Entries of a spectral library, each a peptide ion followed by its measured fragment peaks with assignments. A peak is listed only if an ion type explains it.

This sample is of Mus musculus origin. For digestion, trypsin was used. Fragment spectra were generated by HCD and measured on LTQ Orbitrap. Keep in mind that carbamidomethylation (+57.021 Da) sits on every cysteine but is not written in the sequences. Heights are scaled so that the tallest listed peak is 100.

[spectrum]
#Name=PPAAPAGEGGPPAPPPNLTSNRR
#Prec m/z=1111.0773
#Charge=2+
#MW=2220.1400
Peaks
(167.116 12) "a(2)"
(169.096 21) "int PA"
(175.119 65) "y(1)"
(195.112 17) "b(2)"
(240.134 25) "int PAA"
(266.150 57) "b(3)"
(309.192 29) "a(4)"
(337.187 80) "b(4)"
(355.159 19) "int PAGE"
(434.236 10) "b(5)"
(505.277 12) "b(6)"
(691.341 17) "b(8)"
(700.373 14) "y(13)-NH3++"
(765.912 20) "y(15)++"
(805.381 18) "b(10)"
(940.490 13) "y(8)-NH3"
(942.988 25) "y(19)++"
(978.516 22) "y(20)++"
(1014.026 12) "y(21)++"
(1014.526 19) "y(21)++ M+1"
(1037.554 18) "y(9)-NH3"
(1054.557 17) "y(9)"
(1062.544 23) "y(22)++"
(1063.054 51) "y(22)++ M+1"
(1070.531 39) "b(13)"
(1102.083 32) "p-H2O++"
(1102.570 100) "p-NH3++"
(1134.605 77) "y(10)-NH3"
(1151.618 17) "y(10)"
(1302.697 11) "y(12)-NH3"
(1399.751 18) "y(13)-NH3"
(1400.747 19) "y(13)-NH3 M+1"
(1513.795 13) "y(15)-NH3"
Match confidence: firm, 99%

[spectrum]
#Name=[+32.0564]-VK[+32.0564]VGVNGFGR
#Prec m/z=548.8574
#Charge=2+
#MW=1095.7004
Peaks
(158.093 1) "y(1)-NH3"
(175.119 2) "y(1)"
(416.318 1) "int K[+32.0564]VGV"
(436.231 2) "y(4)"
(533.248 2) "y(5)-NH3"
(706.358 6) "y(7)"
(718.508 2) "b(7)"
(805.433 16) "y(8)"
(948.559 13) "y(9)-NH3"
(965.586 100) "y(9)"
Match confidence: good, 90%

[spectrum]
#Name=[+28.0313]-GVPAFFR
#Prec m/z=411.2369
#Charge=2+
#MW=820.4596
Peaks
(120.081 10) "F immonium"
(141.102 16) "int PA-CO"
(157.134 80) "a(2)"
(158.092 7) "y(1)-NH3"
(169.097 30) "int PA"
(169.132 1) "int VP-CO"
(175.119 27) "y(1)"
(185.128 9) "b(2)"
(191.117 2) "int AF-CO"
(197.127 2) "int VP"
(219.113 3) "int AF"
(267.149 11) "int FF-CO"
(295.144 6) "int FF"
(305.161 18) "y(2)-NH3"
(316.166 24) "int PAF"
(319.176 5) "y(5)++"
(322.188 7) "y(2)"
(366.180 1) "int AFF"
(415.231 1) "int VPAF"
(452.229 10) "y(3)-NH3"
(463.236 4) "int PAFF"
(469.256 23) "y(3)"
(523.265 4) "y(4)-NH3"
(540.293 48) "y(4)"
(620.320 14) "y(5)-NH3"
(637.346 100) "y(5)"
(719.386 2) "y(6)-NH3"
(736.415 20) "y(6)"
Match confidence: good, 90%

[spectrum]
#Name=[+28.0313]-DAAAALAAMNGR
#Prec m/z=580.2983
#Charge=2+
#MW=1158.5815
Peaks
(116.071 100) "a(1)"
(158.091 9) "y(1)-NH3"
(175.119 52) "y(1)"
(187.108 25) "a(2)"
(214.118 8) "int AAA"
(215.103 51) "b(2)"
(232.139 6) "y(2)"
(256.164 7) "int AAL"
(258.144 8) "a(3)"
(268.129 11) "b(3)-H2O"
(285.155 7) "int AAAA"
(286.140 81) "b(3)"
(329.155 6) "y(3)-NH3"
(339.167 10) "b(4)-H2O"
(357.177 57) "b(4)"
(428.215 33) "b(5)"
(477.226 12) "y(4)"
(541.299 7) "b(6)"
(548.261 37) "y(5)"
(619.298 87) "y(6)"
(732.381 76) "y(7)"
(803.420 85) "y(8)"
(874.454 56) "y(9)"
(945.493 50) "y(10)"
(1016.531 92) "y(11)"
Match confidence: good, 90%